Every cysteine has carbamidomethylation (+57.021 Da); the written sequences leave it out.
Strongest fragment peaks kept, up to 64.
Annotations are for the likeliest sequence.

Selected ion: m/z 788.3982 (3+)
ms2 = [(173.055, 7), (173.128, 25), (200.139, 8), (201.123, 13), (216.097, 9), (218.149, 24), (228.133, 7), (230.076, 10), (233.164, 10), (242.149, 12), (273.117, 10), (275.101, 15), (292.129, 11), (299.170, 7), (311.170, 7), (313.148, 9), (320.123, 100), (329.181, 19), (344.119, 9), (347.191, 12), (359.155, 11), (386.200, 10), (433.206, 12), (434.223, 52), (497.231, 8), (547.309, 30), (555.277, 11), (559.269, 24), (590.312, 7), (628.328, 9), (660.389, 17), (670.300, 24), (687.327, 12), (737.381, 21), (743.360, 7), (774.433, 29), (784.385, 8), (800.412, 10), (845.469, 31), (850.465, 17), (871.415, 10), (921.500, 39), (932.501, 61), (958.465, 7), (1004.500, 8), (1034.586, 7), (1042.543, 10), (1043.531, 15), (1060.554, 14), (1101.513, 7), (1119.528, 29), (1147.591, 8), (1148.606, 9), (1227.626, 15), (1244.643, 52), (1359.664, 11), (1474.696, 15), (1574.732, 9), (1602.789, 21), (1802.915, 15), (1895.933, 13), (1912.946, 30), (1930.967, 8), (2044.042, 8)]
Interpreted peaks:
433.206 → b(4)
1004.500 → b(9)
1101.513 → b(10)-H2O
1119.528 → b(10)
1227.626 → y(11)-NH3
1244.643 → y(11)
1359.664 → y(12)
1474.696 → y(13)
1912.946 → y(17)-H2O
1930.967 → y(17)
Match: ATLM(ox)IETIDDHDVKTSKSNTK - 60%

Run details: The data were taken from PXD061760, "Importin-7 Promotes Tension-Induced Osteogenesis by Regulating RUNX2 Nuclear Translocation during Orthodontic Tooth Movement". Origin (species): Rattus norvegicus. Conditions of this sample: material: bone marrow mesenchymal stem cells (lysate); pull-down: anti-IPO7 antibody; extract: immunoprecipitate. Enzyme used for proteolysis: trypsin. Run on Q Exactive. Where isotope peaks gave a fragment's charge, it was converted to its singly charged m/z.